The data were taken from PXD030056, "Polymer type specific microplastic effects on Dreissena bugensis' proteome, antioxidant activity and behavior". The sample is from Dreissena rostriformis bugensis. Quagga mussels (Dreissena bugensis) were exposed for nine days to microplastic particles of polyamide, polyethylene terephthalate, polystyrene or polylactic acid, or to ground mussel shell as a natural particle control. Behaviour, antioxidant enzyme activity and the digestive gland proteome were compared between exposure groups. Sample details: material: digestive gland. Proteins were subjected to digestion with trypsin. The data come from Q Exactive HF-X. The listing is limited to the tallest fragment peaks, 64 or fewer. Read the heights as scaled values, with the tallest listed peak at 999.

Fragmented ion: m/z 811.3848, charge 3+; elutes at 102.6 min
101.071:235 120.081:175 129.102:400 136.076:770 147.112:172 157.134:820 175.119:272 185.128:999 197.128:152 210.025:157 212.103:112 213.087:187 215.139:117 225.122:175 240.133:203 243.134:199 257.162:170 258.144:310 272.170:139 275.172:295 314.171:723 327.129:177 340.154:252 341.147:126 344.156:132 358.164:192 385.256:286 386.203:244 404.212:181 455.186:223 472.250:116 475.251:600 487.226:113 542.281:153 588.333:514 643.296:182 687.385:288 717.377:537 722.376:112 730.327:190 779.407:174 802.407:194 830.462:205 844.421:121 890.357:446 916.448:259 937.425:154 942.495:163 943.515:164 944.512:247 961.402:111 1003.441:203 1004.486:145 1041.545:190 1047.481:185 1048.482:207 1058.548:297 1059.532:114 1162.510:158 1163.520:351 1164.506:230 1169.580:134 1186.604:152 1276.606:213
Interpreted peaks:
147.112 y1 +K
275.172 y2 +Q
404.212 y3 +E
475.251 y4 +A
588.333 y5 +I
717.377 y6 +E
830.462 y7 +L
944.512 y8 +N
1058.548 y9 +N
1186.604 y10 +Q
185.128 b2 +AL
314.171 b3 +E
542.281 b5 +LD
129.102 y1-H2O
257.162 y2-H2O
258.144 y2-NH3
386.203 y3-H2O
1169.580 y10-NH3
937.425 y16-NH3++
157.134 a2
213.087 internal DP
215.139 internal LE-CO
225.122 internal LE-H2O
243.134 internal LE
327.129 internal PDN
358.164 internal ELD
455.186 internal PDNQ
101.071 immonium Q
136.076 immonium Y
Matches:
1. ALELDPDNQSYQNNLEIAEQK - 0.90
PTMs: none; Elemental formula: C103H162N28O40; Precursor mass error: -7.3 ppm; Explained intensity: 59%; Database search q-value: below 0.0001; Source protein: SGTA homodimerisation domain-containing protein (DPMN_081210, A0A9D3Y5L1); Observed mass: 2431.133 Da